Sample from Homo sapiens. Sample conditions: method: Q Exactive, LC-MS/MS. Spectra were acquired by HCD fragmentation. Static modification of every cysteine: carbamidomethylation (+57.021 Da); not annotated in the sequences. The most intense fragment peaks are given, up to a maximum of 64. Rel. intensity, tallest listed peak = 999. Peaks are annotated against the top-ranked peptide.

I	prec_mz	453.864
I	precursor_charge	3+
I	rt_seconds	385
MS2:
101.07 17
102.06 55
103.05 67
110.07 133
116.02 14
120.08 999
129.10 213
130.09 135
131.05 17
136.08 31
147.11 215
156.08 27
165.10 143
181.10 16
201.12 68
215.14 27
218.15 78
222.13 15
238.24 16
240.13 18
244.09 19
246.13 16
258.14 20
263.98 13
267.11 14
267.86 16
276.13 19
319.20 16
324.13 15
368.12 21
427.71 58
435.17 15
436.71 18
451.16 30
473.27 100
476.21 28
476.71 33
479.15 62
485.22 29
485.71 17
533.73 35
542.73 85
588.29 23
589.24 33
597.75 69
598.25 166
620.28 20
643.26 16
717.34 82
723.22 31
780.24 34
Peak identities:
  147.11 y_1
  218.15 y_2
  319.20 y_3
  473.27 y_5
  588.29 y_6
  717.34 y_7
  427.71 y_8++
  485.22 y_9++
  542.73 y_10++
  276.13 b_2
  643.26 b_5
  129.10 y_1-H2O
  130.09 y_1-NH3
  201.12 y_2-NH3
  476.21 y_9-H2O++
  476.71 y_9-NH3++
  533.73 y_10-H2O++
  597.75 y_11-H2O++
  244.09 internal-QD
  267.11 internal-HE
  368.12 internal-DN(+0.98)H
  101.07 Imm-Q
  102.06 Imm-E
  110.07 Imm-H
  120.08 Imm-F
Candidate peptides:
#1 FQDN(+0.98)HEDGPTAK - 0.99
Monoisotopic mass: 1358.5739 Da | Explained intensity: 74%